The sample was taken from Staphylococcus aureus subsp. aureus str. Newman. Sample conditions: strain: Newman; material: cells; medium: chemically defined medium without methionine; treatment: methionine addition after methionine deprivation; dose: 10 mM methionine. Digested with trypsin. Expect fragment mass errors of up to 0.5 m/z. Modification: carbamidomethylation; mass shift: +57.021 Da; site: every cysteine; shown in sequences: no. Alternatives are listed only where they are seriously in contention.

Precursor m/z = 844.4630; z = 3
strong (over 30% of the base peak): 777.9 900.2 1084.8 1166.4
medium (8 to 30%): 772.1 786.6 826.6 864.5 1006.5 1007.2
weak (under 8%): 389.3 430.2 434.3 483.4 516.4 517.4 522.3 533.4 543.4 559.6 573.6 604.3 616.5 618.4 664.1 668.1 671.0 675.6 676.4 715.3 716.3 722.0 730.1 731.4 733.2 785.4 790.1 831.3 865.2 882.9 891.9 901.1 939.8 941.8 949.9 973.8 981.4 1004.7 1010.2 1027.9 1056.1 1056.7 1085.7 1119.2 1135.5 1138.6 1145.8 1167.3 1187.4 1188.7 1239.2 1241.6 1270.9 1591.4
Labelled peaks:
730.1 y12 2+
786.6 y13 2+
864.5 y15 2+
900.2 y16 2+
949.9 y17 2+
1006.5 y18 2+
1056.1 y19 2+
1084.8 y20 2+
1166.4 y21 2+
777.9 y21 3+
733.2 b7
616.5 b6-H2O
716.3 b7-NH3
772.1 y21-H2O 3+ or y21-NH3 3+
Proposed peptides:
- TVYGVNVAGVLWGIQAAHEQFK(+8.01)K(+8.01) (0.90)
Elemental formula: C105[13C]12H179N27[15N]4O31
Calculated mass: 2530.3667 Da
Cleavages seen: 9 of 22
Observed mass: 2530.367 Da
Stretches of unproven order: T1-V2, G9-V10, W12-K23